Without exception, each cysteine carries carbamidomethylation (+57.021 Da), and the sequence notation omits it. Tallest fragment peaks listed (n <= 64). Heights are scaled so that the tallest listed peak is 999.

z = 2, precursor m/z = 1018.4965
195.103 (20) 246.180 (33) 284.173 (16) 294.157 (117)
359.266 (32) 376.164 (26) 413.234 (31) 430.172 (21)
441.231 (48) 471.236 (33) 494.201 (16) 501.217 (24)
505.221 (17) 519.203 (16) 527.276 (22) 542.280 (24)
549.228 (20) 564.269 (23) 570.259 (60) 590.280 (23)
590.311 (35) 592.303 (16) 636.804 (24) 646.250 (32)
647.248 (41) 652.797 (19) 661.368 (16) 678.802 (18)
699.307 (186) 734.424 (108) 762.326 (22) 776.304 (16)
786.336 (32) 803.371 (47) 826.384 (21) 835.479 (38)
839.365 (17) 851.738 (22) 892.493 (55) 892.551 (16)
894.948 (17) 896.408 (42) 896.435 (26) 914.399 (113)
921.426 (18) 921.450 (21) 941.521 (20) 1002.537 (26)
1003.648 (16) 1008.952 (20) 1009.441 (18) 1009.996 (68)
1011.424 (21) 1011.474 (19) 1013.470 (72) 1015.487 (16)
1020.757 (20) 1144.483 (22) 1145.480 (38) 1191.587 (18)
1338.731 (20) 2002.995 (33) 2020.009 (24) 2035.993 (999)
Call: GHVFEESQVMGTPMFIVK (prob. 99%)
Modified residues: none
Calculated mass: 2034.9907 Da
Bonds covered: 13 of 17
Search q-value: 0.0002
Neutral mass: 2034.978 Da
Labelled peaks: 246.180 -> y2, 294.157 -> b3, 359.266 -> y3, 441.231 -> b4, 570.259 -> b5, 699.307 -> b6, 734.424 -> y6, 786.336 -> b7, 835.479 -> y7, 839.365 -> b15^2, 892.493 -> y8, 896.408 -> b8-H2O, 914.399 -> b8, 921.450 -> y16^2, 1009.996 -> p-NH3^2, 1013.470 -> b9, 2035.993 -> p

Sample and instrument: Protease used: trypsin. Instrument of acquisition: timsTOF Pro.